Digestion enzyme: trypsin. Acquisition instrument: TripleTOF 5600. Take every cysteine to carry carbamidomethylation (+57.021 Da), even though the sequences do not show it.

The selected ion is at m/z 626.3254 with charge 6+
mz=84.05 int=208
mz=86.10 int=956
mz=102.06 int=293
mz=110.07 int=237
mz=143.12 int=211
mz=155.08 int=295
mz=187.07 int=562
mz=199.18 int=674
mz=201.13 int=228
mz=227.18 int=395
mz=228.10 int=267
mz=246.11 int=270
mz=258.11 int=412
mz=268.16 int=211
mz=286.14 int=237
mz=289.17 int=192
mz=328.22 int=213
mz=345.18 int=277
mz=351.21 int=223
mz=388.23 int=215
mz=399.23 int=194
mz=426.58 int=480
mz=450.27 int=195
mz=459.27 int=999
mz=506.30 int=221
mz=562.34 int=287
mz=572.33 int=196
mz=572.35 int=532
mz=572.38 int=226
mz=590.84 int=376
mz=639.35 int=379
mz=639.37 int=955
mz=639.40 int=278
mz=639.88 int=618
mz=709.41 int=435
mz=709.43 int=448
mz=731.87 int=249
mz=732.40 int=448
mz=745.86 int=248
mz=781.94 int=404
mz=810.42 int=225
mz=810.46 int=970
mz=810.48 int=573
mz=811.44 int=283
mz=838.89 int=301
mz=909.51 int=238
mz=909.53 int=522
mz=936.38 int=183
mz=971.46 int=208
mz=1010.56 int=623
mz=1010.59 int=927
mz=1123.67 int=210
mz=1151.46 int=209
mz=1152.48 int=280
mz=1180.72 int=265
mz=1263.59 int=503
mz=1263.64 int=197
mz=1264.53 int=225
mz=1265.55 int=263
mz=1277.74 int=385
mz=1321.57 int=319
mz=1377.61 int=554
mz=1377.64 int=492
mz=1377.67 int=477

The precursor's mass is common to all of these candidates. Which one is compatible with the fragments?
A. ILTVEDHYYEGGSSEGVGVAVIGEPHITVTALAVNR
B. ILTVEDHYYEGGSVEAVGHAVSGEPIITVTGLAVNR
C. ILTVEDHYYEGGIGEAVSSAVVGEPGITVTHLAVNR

The answer is ILTVEDHYYEGGIGEAVSSAVVGEPGITVTHLAVNR, option C.

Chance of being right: 99%
Identified fragments:
| m/z | ion |
|---|---|
| 84.05 | E-H2O immonium |
| 86.10 | L/I immonium |
| 102.06 | E immonium |
| 110.07 | H immonium |
| 187.07 | int(EG) |
| 199.18 | a(2) |
| 201.13 | int(TV) |
| 227.18 | b(2) |
| 228.10 | int(SSA-H2O) |
| 246.11 | int(SSA) |
| 258.11 | int(GEA) |
| 268.16 | int(PGI) |
| 286.14 | int(VGE) |
| 328.22 | b(3) |
| 388.23 | y(3) |
| 426.58 | y(12)^3 |
| 459.27 | y(4) |
| 562.34 | y(10)^2 |
| 572.35 | y(5) |
| 590.84 | y(11)^2 |
| 639.37 | y(12)^2 |
| 709.41 | y(6) |
| 732.40 | y(14)^2 |
| 745.86 | b(13)^2 |
| 781.94 | y(15)^2 |
| 810.46 | y(7) |
| 838.89 | b(15)^2 |
| 909.53 | y(8) |
| 1010.56 | y(9) |
| 1123.67 | y(10) |
| 1263.59 | b(10) |
| 1277.74 | y(12) |
| 1377.64 | b(12) |